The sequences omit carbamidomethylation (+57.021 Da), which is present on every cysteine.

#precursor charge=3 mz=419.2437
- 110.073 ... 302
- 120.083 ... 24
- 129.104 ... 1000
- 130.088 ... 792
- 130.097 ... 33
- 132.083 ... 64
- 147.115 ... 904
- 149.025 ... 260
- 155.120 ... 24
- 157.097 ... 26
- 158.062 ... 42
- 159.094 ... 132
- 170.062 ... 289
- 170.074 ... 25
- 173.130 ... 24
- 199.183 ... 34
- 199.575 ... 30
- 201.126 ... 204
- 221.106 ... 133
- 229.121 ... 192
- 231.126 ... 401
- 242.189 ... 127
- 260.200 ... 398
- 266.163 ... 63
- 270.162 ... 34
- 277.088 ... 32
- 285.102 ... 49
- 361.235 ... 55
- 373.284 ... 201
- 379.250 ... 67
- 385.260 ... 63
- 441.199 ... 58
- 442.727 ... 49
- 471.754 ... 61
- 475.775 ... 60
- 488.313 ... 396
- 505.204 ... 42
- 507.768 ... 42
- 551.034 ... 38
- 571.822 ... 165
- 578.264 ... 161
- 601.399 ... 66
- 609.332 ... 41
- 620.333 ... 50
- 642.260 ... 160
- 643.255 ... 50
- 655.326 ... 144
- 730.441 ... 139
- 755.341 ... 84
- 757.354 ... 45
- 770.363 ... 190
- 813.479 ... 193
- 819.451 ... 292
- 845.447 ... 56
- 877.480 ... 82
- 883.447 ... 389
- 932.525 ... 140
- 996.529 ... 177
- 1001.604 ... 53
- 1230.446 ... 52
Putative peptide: IKHM[Oxidation]EIDIIK
ID confidence: 0.99
Alternatives: none close
Error: +6.9 ppm | Share of listed intensity explained: 70% | Protein: Vacuolar protein sorting-associated protein 26B (VPS26B, Q4G0F5) | Location: 202-211 | Species: Homo sapiens
Fragment assignments: y1 147.12; y2 260.20; y3 373.28; y4 488.31; y5 601.40; y6 730.44; y7 877.48; y8++ 507.77; y9++ 571.82; b2 242.19; b3 379.25; b5 655.33; b7 883.45; b8 996.53; y1-H2O 129.10; y1-NH3 130.09; y7-CH4SO 813.48; y8-CH4SO++ 475.78; b3-H2O 361.24; b7-CH4SO 819.45; b8-CH4SO 932.53; internal ID-CO 201.13; internal ID 229.12; internal KH 266.16; internal M[Oxidation]E 277.09; internal M[Oxidation]EID 505.20; imm(H) 110.07

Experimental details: Organism of origin: Homo sapiens. Digested with trypsin. Method used for fragmentation: HCD.